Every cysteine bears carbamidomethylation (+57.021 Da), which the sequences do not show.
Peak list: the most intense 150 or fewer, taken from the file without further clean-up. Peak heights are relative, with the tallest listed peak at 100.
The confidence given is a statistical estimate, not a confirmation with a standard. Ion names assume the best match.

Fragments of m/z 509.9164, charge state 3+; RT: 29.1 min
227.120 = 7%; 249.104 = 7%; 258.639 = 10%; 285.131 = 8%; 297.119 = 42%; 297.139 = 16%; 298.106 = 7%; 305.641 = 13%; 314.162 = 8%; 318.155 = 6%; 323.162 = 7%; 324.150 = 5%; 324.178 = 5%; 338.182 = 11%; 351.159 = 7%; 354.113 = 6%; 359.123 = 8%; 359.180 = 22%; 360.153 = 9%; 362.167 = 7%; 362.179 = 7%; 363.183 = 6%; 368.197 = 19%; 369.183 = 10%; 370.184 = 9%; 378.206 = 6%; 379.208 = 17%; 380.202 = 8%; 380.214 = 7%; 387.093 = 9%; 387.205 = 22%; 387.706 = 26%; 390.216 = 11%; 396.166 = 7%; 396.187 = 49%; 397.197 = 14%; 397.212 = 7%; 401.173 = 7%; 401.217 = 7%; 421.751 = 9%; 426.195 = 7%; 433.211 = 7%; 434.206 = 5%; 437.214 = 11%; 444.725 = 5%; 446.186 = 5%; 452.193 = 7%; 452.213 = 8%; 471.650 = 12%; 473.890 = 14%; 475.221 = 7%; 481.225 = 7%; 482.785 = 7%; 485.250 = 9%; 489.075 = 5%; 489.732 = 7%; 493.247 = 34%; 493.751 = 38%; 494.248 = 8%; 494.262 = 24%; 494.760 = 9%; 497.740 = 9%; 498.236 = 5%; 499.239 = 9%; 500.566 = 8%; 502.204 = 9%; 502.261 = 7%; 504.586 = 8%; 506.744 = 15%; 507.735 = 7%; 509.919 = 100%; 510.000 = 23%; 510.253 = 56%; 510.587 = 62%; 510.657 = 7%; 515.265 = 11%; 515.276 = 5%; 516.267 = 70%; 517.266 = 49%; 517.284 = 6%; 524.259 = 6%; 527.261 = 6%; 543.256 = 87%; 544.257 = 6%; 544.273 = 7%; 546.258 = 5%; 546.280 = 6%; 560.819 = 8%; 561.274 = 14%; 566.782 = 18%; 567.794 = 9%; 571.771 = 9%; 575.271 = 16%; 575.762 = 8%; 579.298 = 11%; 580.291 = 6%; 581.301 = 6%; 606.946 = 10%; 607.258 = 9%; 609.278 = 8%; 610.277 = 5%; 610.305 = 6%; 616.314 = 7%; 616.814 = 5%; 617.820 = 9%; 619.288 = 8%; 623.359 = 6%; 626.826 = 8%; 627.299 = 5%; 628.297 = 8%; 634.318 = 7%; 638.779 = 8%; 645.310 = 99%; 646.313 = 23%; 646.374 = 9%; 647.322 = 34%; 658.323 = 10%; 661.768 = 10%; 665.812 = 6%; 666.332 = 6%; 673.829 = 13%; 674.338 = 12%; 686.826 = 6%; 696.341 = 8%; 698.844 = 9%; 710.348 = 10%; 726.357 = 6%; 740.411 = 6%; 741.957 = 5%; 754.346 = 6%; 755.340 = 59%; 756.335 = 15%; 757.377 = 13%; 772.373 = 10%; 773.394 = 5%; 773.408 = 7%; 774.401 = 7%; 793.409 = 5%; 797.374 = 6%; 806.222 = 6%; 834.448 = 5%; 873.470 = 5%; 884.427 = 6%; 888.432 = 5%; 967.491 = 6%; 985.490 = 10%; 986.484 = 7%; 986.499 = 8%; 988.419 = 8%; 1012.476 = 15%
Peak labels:
379.208 y3 +FGR
516.267 y4 +H
258.639 y4++
645.310 y5 +E
323.162 y5++
773.408 y6 +K
387.205 y6++
888.432 y7 +D
444.725 y7++
985.490 y8 +P
493.247 y8++
566.782 y9++ +F
616.314 y10++ +V
297.119 b3 +QAD(-h2o)
396.187 b4 +V
543.256 b5 +F
755.340 b7 +PD
1012.476 b9 +KE
506.744 b9++
575.271 b10++ +H
362.179 y3-NH3
499.239 y4-NH3
627.299 y5-H2O
628.297 y5-NH3
378.206 y6-H2O++
967.491 y8-H2O
433.211 b8-H2O++
497.740 b9-H2O++
368.197 a4
515.265 a5
509.919 precursor+++
380.214 y3 13C
493.751 y8++ 13C
494.248 y8++ 13C2
510.253 precursor+++ 13C
510.587 precursor+++ 13C2
517.266 y4 13C
544.257 b5 13C
616.814 y10++ 13C
646.313 y5 13C
986.499 y8 13C
Leading candidate: QAD(-h2o)VFPDKEHFGR
Estimated confidence: low
Close rivals: none close
Precursor neutral mass: 1526.727 Da

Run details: The sample was prepared from Adineta vaga. Experimental condition: material: whole animal soluble protein extract. The enzyme used for digestion was trypsin. Tandem mass spectra were obtained on timsTOF Pro.